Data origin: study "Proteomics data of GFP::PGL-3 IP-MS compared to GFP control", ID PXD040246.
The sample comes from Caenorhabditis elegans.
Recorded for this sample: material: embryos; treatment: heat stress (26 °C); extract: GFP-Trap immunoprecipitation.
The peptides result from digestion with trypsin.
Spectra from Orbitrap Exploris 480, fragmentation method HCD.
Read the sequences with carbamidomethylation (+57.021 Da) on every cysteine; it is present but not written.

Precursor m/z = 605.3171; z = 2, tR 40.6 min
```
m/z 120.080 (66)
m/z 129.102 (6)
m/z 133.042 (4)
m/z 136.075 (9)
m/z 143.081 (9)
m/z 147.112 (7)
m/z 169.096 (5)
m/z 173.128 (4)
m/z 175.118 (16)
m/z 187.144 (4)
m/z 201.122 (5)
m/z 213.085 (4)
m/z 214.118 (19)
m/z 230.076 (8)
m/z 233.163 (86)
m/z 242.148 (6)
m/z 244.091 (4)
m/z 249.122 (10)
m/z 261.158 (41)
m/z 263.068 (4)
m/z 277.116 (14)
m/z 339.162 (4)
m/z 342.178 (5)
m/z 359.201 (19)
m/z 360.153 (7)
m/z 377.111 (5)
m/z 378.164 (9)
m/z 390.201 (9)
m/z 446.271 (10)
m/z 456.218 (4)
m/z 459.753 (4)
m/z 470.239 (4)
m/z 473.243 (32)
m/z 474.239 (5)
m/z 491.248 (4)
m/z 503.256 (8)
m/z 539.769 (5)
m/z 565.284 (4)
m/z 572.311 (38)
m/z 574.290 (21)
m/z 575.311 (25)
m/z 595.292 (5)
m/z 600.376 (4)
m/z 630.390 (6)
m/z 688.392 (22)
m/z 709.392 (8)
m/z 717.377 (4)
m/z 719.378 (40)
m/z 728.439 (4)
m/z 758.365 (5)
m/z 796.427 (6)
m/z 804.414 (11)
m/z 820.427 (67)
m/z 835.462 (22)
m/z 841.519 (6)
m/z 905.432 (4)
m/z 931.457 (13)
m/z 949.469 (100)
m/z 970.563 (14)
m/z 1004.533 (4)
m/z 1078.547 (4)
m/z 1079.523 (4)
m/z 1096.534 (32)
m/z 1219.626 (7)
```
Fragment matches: 175.12 -> y1 +R | 359.20 -> y3 +PS | 473.24 -> y4 +N | 572.31 -> y5 +V | 719.38 -> y6 +F | 820.43 -> y7 +T | 949.47 -> y8 +E | 1096.53 -> y9 +F | 261.16 -> b2 +IF | 390.20 -> b3 +E | 491.25 -> b4 +T | 342.18 -> y3-NH3 | 456.22 -> y4-NH3 | 539.77 -> y9-H2O++ | 931.46 -> b8-NH3 | 233.16 -> a2 | 214.12 -> int(VN) | 249.12 -> int(TF) | 277.12 -> int(FE) | 360.15 -> int(FET-H2O) | 378.16 -> int(FET) | 120.08 -> imm(F)
Proposed peptide: IFETFVNPSR (high, 99%)
Modifications: none; Error: +0.6 ppm; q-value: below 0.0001